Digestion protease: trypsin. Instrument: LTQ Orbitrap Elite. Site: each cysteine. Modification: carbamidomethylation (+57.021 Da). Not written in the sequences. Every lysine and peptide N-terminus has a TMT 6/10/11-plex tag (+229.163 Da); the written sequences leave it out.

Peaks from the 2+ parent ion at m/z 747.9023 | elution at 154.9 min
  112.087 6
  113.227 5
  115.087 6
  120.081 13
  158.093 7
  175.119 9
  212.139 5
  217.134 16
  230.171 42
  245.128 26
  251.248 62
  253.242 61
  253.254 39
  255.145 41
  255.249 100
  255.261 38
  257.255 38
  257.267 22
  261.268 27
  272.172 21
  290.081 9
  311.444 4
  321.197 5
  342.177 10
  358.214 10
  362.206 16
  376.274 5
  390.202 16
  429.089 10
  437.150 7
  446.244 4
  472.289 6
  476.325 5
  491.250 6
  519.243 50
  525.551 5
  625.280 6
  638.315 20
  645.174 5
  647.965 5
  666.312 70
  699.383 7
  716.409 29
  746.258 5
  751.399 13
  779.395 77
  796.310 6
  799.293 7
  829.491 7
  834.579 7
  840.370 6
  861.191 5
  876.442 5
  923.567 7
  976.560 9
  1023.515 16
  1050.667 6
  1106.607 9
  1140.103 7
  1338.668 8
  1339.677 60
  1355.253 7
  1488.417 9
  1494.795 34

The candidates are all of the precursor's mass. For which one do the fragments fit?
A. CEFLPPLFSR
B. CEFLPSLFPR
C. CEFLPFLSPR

C fits best.

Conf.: 0.99
Marked peaks:
| m/z | ion |
|---|---|
| 175.119 | y1 |
| 272.172 | y2 |
| 472.289 | y4 |
| 716.409 | y6 |
| 829.491 | y7 |
| 976.560 | y8 |
| 390.202 | b1 |
| 519.243 | b2 |
| 666.312 | b3 |
| 779.395 | b4 |
| 876.442 | b5 |
| 1023.515 | b6 |
| 158.093 | y1-NH3 |
| 255.145 | y2-NH3 |
| 342.177 | y3-NH3 |
| 699.383 | y6-NH3 |
| 362.206 | a1 |
| 491.250 | a2 |
| 638.315 | a3 |
| 751.399 | a4 |
| 1494.795 | prec |
| 358.214 | internal FLP |
| 112.087 | immonium R-NH3 |
| 120.081 | immonium F |
| 230.171 | tag ion |